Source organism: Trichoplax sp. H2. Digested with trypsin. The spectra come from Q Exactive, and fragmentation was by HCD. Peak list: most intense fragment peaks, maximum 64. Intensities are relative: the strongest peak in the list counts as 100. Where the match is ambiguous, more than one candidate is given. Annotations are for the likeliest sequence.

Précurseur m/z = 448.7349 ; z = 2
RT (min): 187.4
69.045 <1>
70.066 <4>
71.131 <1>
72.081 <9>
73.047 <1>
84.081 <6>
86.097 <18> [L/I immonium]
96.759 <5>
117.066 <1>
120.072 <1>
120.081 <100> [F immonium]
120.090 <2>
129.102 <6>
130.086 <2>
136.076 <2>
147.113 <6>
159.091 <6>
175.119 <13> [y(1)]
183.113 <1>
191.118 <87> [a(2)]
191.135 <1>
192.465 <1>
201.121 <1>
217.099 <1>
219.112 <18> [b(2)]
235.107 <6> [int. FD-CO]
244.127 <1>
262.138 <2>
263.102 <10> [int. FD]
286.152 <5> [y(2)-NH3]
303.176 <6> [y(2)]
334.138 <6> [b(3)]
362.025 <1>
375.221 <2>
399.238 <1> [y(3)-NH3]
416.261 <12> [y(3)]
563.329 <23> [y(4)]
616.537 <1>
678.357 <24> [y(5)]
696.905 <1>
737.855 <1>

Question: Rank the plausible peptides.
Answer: AFDFLQR, 99%

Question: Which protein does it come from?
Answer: Tetraspanin (TRIADDRAFT_63102, B3RRZ5, Trichoplax adhaerens), residues 137 to 143.

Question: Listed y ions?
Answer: y1, y2, y3, y4 and y5.

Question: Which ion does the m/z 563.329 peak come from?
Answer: The ion observed at m/z 563.329 is y(4). It represents the last 4 residues (FLQR), charge 1+.